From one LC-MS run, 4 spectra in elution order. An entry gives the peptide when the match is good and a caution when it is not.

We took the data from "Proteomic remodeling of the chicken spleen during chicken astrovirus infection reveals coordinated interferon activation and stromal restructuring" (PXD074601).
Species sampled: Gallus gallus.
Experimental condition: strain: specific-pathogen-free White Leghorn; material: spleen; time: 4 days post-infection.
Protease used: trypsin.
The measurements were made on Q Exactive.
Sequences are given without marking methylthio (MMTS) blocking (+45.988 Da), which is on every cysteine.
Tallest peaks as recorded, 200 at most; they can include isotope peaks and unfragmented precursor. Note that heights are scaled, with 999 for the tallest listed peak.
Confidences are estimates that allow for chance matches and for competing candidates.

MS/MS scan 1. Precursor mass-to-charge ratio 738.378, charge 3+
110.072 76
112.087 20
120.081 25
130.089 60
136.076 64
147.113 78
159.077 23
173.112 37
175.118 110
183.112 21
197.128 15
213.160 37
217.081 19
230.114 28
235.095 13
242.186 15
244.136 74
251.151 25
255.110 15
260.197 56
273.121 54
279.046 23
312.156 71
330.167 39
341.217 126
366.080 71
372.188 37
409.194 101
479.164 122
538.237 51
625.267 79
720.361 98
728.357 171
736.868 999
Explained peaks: none
Hits: unknown

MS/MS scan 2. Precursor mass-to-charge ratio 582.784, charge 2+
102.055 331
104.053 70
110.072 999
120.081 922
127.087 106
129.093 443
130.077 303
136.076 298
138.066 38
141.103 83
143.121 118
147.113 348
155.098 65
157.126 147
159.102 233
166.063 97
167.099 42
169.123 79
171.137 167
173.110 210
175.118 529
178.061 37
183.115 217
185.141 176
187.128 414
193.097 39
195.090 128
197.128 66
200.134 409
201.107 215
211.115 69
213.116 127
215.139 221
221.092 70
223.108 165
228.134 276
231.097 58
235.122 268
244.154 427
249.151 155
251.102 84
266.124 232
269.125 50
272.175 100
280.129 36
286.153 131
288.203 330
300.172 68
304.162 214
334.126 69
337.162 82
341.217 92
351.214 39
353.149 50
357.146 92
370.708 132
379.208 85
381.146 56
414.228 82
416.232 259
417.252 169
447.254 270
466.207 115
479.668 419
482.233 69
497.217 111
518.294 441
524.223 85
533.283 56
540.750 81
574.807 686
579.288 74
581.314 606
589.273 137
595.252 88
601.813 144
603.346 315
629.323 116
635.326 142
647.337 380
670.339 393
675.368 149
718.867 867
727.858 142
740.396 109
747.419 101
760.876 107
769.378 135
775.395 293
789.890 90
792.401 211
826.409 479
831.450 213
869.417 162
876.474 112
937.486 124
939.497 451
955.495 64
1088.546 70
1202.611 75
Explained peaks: none
Hits: no confident match

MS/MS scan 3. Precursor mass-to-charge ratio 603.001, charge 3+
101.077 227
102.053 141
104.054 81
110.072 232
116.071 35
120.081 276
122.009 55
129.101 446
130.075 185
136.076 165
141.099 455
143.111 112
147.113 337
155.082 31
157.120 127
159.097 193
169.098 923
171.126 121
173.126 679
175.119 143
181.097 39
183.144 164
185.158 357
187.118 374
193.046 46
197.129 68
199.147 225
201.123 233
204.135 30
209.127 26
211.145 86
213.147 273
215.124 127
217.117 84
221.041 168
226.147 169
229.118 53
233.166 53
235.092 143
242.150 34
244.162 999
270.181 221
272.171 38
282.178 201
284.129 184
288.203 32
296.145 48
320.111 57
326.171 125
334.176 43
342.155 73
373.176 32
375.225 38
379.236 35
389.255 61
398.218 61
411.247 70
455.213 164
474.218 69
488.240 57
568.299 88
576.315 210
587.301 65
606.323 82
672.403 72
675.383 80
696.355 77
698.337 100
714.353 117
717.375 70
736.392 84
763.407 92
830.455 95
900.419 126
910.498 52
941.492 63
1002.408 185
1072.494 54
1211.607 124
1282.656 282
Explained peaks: 129.10 y1-H2O, 141.10 a2, 147.11 y1, 169.10 b2, 244.16 y2, 282.18 b3, 326.17 PLD internal, 379.24 b4, 455.21 PLDE internal, 474.22 TEKD internal, 568.30 PLDEI internal, 696.36 PLDEIQ internal, 717.38 y6, 736.39 b7, 763.41 y13++, 830.46 y7, 941.49 y8-NH3
Hits:
- PALPLDEIQLTEKDPK [fairly high]
Modifications: none
Elemental formula: C81H135N19O27
Bond coverage: 8 of 15
Taxon: Gallus gallus

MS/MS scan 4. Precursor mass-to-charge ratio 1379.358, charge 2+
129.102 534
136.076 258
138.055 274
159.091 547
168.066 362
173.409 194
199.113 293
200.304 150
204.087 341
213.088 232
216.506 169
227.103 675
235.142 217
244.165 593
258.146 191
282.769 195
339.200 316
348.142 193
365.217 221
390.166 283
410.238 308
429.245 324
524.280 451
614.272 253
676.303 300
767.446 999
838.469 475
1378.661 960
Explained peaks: none
Hits: none found